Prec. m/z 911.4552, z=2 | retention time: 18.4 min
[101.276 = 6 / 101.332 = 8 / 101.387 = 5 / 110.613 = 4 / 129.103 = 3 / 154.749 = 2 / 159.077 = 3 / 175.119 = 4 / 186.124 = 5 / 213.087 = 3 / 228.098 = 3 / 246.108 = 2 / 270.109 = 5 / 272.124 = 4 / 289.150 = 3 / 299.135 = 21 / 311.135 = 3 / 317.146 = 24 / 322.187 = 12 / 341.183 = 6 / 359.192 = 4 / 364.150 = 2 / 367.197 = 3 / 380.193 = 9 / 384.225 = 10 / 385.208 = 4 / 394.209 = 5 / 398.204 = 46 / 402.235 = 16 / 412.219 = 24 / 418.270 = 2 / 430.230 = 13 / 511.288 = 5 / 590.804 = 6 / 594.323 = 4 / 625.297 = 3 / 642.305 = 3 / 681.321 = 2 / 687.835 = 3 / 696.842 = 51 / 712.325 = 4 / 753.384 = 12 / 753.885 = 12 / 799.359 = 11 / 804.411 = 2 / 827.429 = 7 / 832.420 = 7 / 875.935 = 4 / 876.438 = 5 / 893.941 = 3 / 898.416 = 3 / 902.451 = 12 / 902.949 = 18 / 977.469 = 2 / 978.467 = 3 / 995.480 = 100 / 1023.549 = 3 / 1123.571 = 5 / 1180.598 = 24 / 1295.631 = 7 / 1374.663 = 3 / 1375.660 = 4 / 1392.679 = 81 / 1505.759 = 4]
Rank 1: ASGTLPDGKPVSSSSEFR [near certain]
Modified residues: none; Error: +3.0 ppm; Matched intensity: 87%; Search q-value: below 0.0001; Protein's organism: Cellulophaga lytica; Measured neutral mass: 1820.896 Da
Fragment assignments: 175.119 is y1, 322.187 is y2, 625.297 is y5, 712.325 is y6, 799.359 is y7, 995.480 is y9, 1123.571 is y10, 1180.598 is y11, 590.804 is y11^2, 1295.631 is y12, 1392.679 is y13, 696.842 is y13^2, 1505.759 is y14, 753.384 is y14^2, 832.420 is y16^2, 875.935 is y17^2, 159.077 is b2, 317.146 is b4, 430.230 is b5, 642.305 is b7, 827.429 is b9, 1023.549 is b11, 977.469 is y9-H2O, 1374.663 is y13-H2O, 1375.660 is y13-NH3, 687.835 is y13-H2O^2, 299.135 is b4-H2O, 412.219 is b5-H2O, 681.321 is b8-H2O, 289.150 is a4, 402.235 is a5, 902.451 is precursor-H2O^2, 186.124 is internal GK, 213.087 is internal PD, 228.098 is internal SGT-H2O, 246.108 is internal SGT, 270.109 is internal PDG, 359.192 is internal SGTL, 364.150 is internal SEF, 398.204 is internal PDGK, 594.323 is internal PDGKPV, 753.885 is y14^2 isotope, 876.438 is y17^2 isotope, 902.949 is precursor-H2O^2 isotope, 978.467 is y9-H2O isotope

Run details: The study's record names Cellulophaga lytica and Pseudosulfitobacter pseudonitzschiae. The sample: material: cells from agar colonies; medium: RMAR agar (1.2% agar). Protease: trypsin. Run on Orbitrap Exploris 480, fragmented with HCD.